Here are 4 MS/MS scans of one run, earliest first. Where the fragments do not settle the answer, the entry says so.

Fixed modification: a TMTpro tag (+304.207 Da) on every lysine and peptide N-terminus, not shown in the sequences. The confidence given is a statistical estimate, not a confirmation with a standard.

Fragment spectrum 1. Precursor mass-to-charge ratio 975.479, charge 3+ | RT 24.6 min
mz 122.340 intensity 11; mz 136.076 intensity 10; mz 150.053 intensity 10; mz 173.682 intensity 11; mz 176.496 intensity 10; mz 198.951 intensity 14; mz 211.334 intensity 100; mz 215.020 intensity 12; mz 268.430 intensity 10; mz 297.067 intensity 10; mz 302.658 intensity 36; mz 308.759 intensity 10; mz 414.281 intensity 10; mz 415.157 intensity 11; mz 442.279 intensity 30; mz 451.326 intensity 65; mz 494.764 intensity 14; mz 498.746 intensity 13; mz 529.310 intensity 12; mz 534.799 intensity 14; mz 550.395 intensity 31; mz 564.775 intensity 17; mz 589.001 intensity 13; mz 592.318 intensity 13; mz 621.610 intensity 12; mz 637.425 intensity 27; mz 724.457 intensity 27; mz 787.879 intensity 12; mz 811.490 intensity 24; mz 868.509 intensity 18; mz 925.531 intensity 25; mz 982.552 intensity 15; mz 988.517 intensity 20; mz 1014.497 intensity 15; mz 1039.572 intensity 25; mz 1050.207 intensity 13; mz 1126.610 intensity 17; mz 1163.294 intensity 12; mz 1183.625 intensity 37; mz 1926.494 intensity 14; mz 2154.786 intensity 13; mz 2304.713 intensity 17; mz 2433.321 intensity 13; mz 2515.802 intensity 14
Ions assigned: 136.076 is Imm-Y; 414.281 is a1; 442.279 is b1; 451.326 is y1; 529.310 is b2; 550.395 is y2; 592.318 is y11^2; 637.425 is y3; 724.457 is y4; 811.490 is y5; 868.509 is y6; 925.531 is y7; 982.552 is y8; 1039.572 is y9; 1126.610 is y10; 1183.625 is y11
Sequence: HSSGGGSRGGSSSGGGYGSGGGGSSSVK at M+2
Probability correct: 90%

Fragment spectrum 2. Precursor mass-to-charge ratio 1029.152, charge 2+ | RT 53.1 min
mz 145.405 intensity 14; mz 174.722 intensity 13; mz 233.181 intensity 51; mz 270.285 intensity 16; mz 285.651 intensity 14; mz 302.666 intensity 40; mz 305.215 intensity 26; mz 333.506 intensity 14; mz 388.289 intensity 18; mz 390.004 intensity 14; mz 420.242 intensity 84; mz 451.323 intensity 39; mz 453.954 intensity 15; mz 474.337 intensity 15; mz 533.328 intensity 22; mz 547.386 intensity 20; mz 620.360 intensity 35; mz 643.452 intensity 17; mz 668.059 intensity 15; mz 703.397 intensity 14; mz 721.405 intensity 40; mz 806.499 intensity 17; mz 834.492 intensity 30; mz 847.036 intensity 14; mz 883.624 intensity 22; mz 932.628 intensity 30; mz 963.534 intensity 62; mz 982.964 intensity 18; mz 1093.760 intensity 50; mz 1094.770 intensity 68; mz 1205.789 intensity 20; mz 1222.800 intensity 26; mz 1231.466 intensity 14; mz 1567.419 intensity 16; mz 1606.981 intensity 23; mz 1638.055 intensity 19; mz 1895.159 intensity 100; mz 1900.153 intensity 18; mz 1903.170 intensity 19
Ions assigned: 305.215 is whole tag; 420.242 is b1; 451.323 is y1; 533.328 is b2; 620.360 is b3; 643.452 is internal PLK; 703.397 is b4-H2O; 721.405 is b4; 806.499 is a5; 834.492 is b5; 883.624 is y2; 963.534 is b6; 1093.760 is y4; 1094.770 is y4 isotope; 1205.789 is y5-NH3; 1222.800 is y5
Sequence: DLSTIEPLKK at M+1
Probability correct: 99%

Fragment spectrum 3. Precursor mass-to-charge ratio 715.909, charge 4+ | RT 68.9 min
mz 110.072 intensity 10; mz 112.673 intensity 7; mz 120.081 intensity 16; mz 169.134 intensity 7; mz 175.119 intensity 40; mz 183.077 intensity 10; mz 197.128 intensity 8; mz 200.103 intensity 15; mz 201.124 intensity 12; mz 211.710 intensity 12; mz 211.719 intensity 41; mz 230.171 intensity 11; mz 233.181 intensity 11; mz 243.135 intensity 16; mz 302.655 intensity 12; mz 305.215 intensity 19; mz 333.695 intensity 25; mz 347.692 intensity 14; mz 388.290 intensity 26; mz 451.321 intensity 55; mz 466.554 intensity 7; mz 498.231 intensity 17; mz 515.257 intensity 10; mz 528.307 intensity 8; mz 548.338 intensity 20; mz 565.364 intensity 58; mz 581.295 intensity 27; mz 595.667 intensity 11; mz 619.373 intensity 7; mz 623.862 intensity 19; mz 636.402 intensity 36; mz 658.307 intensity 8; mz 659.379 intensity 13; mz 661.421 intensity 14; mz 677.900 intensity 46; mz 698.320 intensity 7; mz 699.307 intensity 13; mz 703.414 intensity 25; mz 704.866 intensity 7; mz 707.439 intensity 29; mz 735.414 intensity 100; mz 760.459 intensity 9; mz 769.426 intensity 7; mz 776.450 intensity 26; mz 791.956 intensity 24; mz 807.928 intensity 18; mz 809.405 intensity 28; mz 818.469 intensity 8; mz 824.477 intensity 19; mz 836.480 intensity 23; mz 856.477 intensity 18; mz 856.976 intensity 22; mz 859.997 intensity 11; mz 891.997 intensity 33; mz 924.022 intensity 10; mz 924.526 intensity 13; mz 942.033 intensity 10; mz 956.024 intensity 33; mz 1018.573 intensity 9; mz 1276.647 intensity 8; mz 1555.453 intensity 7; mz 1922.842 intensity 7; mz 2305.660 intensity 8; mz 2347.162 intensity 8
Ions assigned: 200.103 is internal AQ; 243.135 is internal EI; 305.215 is whole tag; 451.321 is y1; 548.338 is y2-NH3; 565.364 is y2; 581.295 is b2; 619.373 is y3-NH3; 636.402 is y3; 661.421 is internal DLK; 677.900 is b6^2; 707.439 is y4; 735.414 is b7^2; 776.450 is internal DLKD; 791.956 is b8^2; 809.405 is b4; 818.469 is y5-H2O; 836.480 is y5; 856.477 is b9^2; 856.976 is b9^2 isotope; 891.997 is b10^2; 956.024 is b11^2
Sequence: M[+15.9949]EIDLKDLEAQIEAANK at M+1
Probability correct: 99%

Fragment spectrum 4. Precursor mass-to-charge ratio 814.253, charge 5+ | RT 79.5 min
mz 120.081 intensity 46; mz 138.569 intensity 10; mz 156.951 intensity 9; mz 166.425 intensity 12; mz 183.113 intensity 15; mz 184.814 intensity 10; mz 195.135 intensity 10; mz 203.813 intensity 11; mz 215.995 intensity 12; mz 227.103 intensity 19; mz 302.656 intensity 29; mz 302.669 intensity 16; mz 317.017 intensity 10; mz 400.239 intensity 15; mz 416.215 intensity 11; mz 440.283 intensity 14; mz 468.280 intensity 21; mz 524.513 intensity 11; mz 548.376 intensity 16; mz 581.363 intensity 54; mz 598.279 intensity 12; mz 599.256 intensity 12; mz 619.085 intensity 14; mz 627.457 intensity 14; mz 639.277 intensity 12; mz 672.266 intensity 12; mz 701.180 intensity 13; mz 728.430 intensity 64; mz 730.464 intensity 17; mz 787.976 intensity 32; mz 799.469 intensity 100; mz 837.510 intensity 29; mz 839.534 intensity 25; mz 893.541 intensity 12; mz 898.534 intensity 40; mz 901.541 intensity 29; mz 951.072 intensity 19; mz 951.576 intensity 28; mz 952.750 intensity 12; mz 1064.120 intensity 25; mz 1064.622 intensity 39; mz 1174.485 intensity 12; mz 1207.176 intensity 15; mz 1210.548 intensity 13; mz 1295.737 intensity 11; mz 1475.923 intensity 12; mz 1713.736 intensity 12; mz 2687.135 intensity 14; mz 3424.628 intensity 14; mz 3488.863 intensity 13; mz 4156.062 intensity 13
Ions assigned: 120.081 is Imm-F; 227.103 is internal PE; 440.283 is a1; 468.280 is b1; 581.363 is b2; 627.457 is y5; 728.430 is b3; 730.464 is y10^2; 787.976 is y11^2; 799.469 is b4; 837.510 is y12^2; 839.534 is y7; 898.534 is b5; 901.541 is y13^2; 951.072 is y14^2; 951.576 is y14^2 isotope; 1064.120 is y16^2; 1064.622 is y16^2 isotope
Sequence: YLFAVTGN[+0.9840]GLANQGNNPEVQVDTSKPDILILR at M+1
Probability correct: 30%
Alternatives: YLFAVTGNGLANQGN[+0.9840]NPEVQVDTSKPDILILR at M+1 (prob. 20%); YLFAVTGNGLANQGNN[+0.9840]PEVQVDTSKPDILILR at M+1 (prob. 20%); YLFAVTGNGLAN[+0.9840]QGNNPEVQVDTSKPDILILR at M+1 (prob. 5%)

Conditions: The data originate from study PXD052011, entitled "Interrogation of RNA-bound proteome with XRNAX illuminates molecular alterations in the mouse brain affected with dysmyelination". Biological source: Mus musculus. Trizol phase separation; XRNAX interphase extraction after 254 nm UV crosslinking, silica purification, RNase A; trypsin digestion, on-column TMT labelling, high-pH fractionation; nano-LC PepMap C18, Q Exactive HF-X, HCD, data-dependent acquisition. Experimental condition: material: whole brain. The proteins had been digested by trypsin. Instrument used: Q Exactive HF-X. Fragmentation used: HCD.